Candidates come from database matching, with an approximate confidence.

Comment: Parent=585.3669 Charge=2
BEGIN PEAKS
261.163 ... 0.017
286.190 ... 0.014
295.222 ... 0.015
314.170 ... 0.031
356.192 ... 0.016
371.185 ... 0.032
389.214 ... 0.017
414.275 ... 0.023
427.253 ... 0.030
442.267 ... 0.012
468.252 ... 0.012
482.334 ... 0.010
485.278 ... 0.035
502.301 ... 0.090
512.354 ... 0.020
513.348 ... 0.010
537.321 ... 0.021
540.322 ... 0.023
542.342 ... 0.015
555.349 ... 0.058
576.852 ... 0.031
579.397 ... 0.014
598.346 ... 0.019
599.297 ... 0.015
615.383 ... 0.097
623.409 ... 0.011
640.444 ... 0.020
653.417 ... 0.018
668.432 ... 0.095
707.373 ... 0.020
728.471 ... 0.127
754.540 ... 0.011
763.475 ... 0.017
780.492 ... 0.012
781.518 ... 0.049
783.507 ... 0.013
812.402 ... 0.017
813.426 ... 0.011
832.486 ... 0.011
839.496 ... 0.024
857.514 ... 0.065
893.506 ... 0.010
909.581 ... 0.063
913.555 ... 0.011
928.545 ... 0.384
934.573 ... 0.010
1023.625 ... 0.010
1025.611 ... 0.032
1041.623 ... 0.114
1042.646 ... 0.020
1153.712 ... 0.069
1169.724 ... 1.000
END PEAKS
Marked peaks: int. IAE = 314.170, int. LQN = 356.192, y_3 = 389.214, int. IAEL = 427.253, b_4 = 442.267, y_4-NH3 = 485.278, y_4 = 502.301, b_5 = 555.349, precursor-NH3^2 = 576.852, y_5-NH3 = 598.346, y_5 = 615.383, a_6 = 640.444, b_6 = 668.432, y_6 = 728.471, b_7 = 781.518, y_7-H2O = 839.496, y_7 = 857.514, b_8 = 909.581, y_8 = 928.545, b_9 = 1023.625, y_9 = 1041.623, precursor = 1169.724
Likeliest peptide: KIAELLLQNK (prob. 99%)
Explained intensity: 82% | Backbone bonds with an ion: 9 of 9 | Observed mass: 1168.719 Da

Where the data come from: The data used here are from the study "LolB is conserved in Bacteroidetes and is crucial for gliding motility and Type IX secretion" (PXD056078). The sample is from Flavobacterium johnsoniae. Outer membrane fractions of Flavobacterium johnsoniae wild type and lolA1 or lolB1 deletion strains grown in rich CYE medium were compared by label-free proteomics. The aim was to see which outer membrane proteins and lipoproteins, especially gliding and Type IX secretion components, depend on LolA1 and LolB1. The peptides come from proteins digested with trypsin. Acquisition was done on timsTOF Pro.